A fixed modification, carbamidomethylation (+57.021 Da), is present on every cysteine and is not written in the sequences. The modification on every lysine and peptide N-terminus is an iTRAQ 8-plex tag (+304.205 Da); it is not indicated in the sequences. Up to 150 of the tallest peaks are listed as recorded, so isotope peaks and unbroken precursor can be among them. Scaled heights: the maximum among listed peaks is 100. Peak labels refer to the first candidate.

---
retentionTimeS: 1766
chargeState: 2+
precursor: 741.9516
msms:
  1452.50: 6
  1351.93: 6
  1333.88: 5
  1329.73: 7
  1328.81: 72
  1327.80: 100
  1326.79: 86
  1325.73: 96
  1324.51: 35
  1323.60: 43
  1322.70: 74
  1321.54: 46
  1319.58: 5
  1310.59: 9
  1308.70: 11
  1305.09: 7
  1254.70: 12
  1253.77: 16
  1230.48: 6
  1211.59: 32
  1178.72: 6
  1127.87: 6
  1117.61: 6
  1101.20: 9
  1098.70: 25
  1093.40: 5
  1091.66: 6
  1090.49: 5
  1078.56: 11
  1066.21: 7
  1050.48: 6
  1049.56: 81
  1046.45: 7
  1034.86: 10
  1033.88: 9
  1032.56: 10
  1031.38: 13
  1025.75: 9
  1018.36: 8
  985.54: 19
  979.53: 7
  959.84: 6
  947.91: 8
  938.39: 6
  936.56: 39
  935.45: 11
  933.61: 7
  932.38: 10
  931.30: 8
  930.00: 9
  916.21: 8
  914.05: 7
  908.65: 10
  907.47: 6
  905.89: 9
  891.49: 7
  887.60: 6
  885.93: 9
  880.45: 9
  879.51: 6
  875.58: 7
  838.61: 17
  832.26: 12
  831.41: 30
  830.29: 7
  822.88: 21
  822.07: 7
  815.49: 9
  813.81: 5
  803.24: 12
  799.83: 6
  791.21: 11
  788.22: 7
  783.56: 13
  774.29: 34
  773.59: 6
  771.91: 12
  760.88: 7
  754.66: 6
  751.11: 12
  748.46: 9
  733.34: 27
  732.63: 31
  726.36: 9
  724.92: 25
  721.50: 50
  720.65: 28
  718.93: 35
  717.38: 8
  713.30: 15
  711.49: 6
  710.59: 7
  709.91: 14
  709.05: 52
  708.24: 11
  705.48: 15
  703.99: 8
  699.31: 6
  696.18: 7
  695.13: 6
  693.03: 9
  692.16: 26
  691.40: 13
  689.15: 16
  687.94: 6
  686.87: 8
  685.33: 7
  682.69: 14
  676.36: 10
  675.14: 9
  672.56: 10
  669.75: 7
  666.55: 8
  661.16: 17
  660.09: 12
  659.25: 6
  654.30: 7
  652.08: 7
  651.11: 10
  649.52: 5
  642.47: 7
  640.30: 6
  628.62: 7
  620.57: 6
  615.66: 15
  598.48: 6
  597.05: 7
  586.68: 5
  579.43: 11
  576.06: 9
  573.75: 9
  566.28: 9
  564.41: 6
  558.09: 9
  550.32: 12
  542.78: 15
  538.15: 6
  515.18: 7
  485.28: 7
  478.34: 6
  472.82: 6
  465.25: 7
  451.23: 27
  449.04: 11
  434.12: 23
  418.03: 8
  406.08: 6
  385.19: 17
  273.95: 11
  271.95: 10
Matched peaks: 271.95 = y2; 385.19 = y3; 406.08 = a1; 434.12 = b1; 661.16 = b3; 709.05 = y7; 709.91 = y7 13C; 732.63 = prec-H2O^2; 774.29 = b4; 831.41 = b5; 832.26 = b5 13C; 936.56 = y9; 985.54 = b7; 1049.56 = y10; 1050.48 = y10 13C; 1098.70 = b8; 1211.59 = b9; 1308.70 = b10
Peptide matches:
- EINLGPGILPR	confident
Chemical formula: C60[13C]7H115N18[15N]O18; Matched intensity: 21%; Bond coverage: 9 of 10; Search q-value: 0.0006; Protein's organism: Saccharomyces cerevisiae; Measured neutral mass: 1481.889 Da; Residues the ladder does not order: P6-G7

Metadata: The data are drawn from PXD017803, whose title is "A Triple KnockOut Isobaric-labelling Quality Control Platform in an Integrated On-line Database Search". The specimen is from Saccharomyces cerevisiae. The study presents a quality control platform for isobaric-tag (TMTpro) quantification built on a Triple Knock-Out yeast digest standard, in which knockout channels reveal ratio compression from ion interference. Labelled standard digests are acquired with different acquisition methods to compare interference and instrument performance. The peptides come from proteins digested with trypsin. The data were collected using CID fragmentation. Fragment masses are of low resolution, good to about 0.5 m/z.